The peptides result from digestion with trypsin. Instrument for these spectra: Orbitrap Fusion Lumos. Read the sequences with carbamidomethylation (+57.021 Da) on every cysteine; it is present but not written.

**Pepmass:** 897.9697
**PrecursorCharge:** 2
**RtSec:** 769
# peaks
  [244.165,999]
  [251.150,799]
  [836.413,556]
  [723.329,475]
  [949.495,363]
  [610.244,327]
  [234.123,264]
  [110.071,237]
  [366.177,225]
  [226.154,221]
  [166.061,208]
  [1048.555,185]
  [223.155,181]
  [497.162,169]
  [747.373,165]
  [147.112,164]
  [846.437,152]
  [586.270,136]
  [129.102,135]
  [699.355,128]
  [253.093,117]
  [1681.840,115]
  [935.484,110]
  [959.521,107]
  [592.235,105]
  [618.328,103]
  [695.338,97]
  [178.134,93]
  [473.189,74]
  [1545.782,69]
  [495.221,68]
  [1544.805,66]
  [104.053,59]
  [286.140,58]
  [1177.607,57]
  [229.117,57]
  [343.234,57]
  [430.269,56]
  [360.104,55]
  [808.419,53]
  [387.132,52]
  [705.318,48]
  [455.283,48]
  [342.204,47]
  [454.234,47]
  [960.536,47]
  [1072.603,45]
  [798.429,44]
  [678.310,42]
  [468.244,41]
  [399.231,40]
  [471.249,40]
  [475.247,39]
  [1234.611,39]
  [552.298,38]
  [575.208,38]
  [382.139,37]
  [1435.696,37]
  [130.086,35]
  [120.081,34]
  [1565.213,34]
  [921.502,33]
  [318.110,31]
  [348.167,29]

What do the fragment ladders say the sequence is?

The neutral mass of the precursor (m/z 897.9697, 2+) is 1793.925 Da.

Here is the y series, read from the C-terminus and starting from water plus a proton (19.018):
y1 147.112: +128.094 = K
y2 244.165: +97.053 = P
y3 343.234: +99.069 = V
y4 430.269: +87.035 = S
y6 618.328: +188.059 = a mass that would fit G + M
y7 747.373: +129.045 = E
y8 846.437: +99.064 = V
y9 959.521: +113.084 = L/I
y10 1072.603: +113.082 = L/I
y(n) 1681.840: +609.237 = a gap of unknown composition
MH+ exceeds the last y ion by 113.09, corresponding to L/I

b-ion ladder, read starting at the N-terminus, from a single proton (1.007):
b2 251.150: +250.143 = a mass that would fit H + L/I
b3 366.177: +115.027 = D
b4 495.221: +129.044 = E
b5 610.244: +115.023 = D
b6 723.329: +113.085 = L/I
b7 836.413: +113.084 = L/I
b8 949.495: +113.082 = L/I
b9 1048.555: +99.060 = V
b10 1177.607: +129.052 = E

Given the precursor mass, the b ion at 251.150 and the y ion at 1681.840 break bonds that are 137.05 apart: H

Reading, N- to C-terminus: LHDEDLLLVE[188.059 Da]SVPK (unresolved stretches are given as masses). I and L are not distinguished.

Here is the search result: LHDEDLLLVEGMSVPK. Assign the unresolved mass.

- GM: calculated 188.062, observed 188.059
The whole peptide comes to 1793.923 Da, against 1793.925 measured.

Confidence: confident
Interpreted peaks:
m/z 104.053: immonium M
m/z 110.071: immonium H
m/z 129.102: y1-H2O
m/z 130.086: y1-NH3
m/z 147.112: y1
m/z 223.155: a2
m/z 226.154: y2-H2O
m/z 229.117: internal DL
m/z 244.165: y2
m/z 251.150: b2
m/z 253.093: internal HD
m/z 286.140: internal VEG
m/z 318.110: internal EGM
m/z 342.204: internal DLL
m/z 343.234: y3
m/z 348.167: b3-H2O
m/z 360.104: internal DED
m/z 366.177: b3
m/z 430.269: y4
m/z 455.283: internal DLLL
m/z 473.189: internal DEDL
m/z 475.247: b8^2
m/z 495.221: b4
m/z 497.162: internal HDED
m/z 592.235: b5-H2O
m/z 610.244: b5
m/z 618.328: y6
m/z 695.338: a6
m/z 705.318: b6-H2O
m/z 723.329: b6
m/z 747.373: y7
m/z 808.419: a7
m/z 836.413: b7
m/z 846.437: y8
m/z 921.502: a8
m/z 949.495: b8
m/z 959.521: y9
m/z 1048.555: b9
m/z 1072.603: y10
m/z 1177.607: b10
m/z 1681.840: y15